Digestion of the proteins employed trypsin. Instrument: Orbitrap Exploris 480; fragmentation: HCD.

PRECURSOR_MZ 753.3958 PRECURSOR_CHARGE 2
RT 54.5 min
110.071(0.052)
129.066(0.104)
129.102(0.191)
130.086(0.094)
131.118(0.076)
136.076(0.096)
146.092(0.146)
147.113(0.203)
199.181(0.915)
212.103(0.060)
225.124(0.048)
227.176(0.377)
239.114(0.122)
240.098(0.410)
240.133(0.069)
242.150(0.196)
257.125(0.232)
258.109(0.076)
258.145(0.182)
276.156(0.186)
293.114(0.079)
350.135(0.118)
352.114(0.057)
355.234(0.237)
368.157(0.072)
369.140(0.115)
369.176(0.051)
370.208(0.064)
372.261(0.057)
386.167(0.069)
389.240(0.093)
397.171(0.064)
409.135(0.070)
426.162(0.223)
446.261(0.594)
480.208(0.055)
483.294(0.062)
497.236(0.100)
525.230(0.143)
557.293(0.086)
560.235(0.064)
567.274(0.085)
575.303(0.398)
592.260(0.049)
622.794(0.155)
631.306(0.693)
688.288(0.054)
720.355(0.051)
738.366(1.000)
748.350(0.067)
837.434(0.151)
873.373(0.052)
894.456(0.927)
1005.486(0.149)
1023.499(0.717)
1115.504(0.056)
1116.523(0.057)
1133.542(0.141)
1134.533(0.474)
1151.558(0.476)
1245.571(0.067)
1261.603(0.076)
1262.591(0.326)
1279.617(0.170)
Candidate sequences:
* LLQQEGVYEGLEK (prob. 0.99)
Mods: none | Molecular formula: C67H108N16O23 | Precursor error: -0.2 ppm | Share of listed intensity explained: 82% | Bonds covered: 11 of 12 | Neutral mass: 1504.777 Da | Stretches of unproven order: none
Fragment assignments:
y6: 738.366
y8: 894.456
a2: 199.181
y9: 1023.499
y11-H2O++: 631.306
y4: 446.261
y10: 1151.558
y10-NH3: 1134.533
int QE-H2O: 240.098
y5: 575.303
b2: 227.176
y11-NH3: 1262.591
b3: 355.234
int QQ: 257.125
y1: 147.113
int LQ: 242.150
y1-H2O: 129.102
y2: 276.156
y2-H2O: 258.145
y11: 1279.617
y7: 837.434
y9-H2O: 1005.486
y10-H2O: 1133.542
int YEG: 350.135
imm Y: 136.076
y1-NH3: 130.086
y3: 389.240
y5-H2O: 557.293
y10-H2O++: 567.274
int YE: 293.114
int QE: 258.109
y11-H2O: 1261.603
int QQE-H2O: 368.157
int QQE: 386.167
int LQQ: 370.208
b4: 483.294
y6-H2O: 720.355